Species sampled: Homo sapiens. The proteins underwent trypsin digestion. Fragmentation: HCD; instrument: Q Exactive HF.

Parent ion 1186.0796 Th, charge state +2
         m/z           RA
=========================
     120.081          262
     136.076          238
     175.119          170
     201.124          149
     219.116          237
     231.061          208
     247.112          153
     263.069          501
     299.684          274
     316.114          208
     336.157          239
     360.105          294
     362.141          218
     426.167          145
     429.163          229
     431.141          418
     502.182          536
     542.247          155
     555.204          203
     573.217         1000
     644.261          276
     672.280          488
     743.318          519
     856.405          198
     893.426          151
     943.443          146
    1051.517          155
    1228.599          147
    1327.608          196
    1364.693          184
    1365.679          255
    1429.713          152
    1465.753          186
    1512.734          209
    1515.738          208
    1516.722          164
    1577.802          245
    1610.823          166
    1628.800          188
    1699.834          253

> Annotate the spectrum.
336.157 -> y3 | 1228.599 -> y11 | 1515.738 -> y14 | 1628.800 -> y15 | 1699.834 -> y16 | 231.061 -> b2 | 360.105 -> b3 | 431.141 -> b4 | 502.182 -> b5 | 573.217 -> b6 | 672.280 -> b7 | 743.318 -> b8 | 856.405 -> b9 | 943.443 -> b10 | 1577.802 -> b16 | 1610.823 -> y15-H2O | 555.204 -> b6-H2O | 201.124 -> int(LS) | 219.116 -> int(M(+15.99)V-CO) | 247.112 -> int(M(+15.99)V) | 263.069 -> int(DM(+15.99)) | 316.114 -> int(DEA) | 362.141 -> int(DM(+15.99)V)

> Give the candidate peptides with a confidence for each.
1. DDEAAAVALSSLIHALDDLDM(+15.99)VA | firm, 99%

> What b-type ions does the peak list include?
b2, b3, b4, b5, b6, b7, b8, b9, b10 and b16.

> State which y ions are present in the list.
y3, y11, y14, y15 and y16.